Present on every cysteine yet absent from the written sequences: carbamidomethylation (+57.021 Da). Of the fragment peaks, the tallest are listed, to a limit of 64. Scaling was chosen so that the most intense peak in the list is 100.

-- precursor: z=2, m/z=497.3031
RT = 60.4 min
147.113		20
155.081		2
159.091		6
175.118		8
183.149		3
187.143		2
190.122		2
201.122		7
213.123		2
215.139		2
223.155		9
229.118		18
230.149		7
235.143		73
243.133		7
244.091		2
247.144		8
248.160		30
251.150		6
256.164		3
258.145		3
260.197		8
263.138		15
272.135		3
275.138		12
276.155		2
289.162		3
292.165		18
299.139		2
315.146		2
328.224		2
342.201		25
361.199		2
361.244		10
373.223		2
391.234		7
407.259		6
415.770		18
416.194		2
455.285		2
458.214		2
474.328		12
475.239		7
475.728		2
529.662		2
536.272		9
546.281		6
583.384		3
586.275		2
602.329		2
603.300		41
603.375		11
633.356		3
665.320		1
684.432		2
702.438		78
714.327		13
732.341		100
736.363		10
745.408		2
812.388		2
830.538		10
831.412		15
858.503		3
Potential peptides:
  YKVELITK, 99%
Modified residues: none; Chemical formula: C47H80N10O13; Mass error: +1.0 ppm; Intensity explained: 40%; Backbone bonds with an ion: 7 of 7; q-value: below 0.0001; Organism: Bdellovibrio bacteriovorus; Stretches of unproven order: none
Interpreted peaks:
y1	147.113
y2	248.160
y3	361.244
y4	474.328
y5	603.375
y6	702.438
y7	830.538
y7++	415.770
b2	292.165
b3	391.234
b5	633.356
y2-H2O	230.149
y6-H2O	684.432
y7-NH3++	407.259
b2-NH3	275.138
b3-H2O	373.223
internal LIT	328.224
internal VEL	342.201
internal VELI	455.285

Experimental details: Recorded for this sample: organism: Bdellovibrio bacteriovorus; material: cells; extract: whole cell extract; method: Q Exactive, HCD, 120 min gradient. The protein sample was treated with trypsin for digestion. Peptide fragmentation: HCD.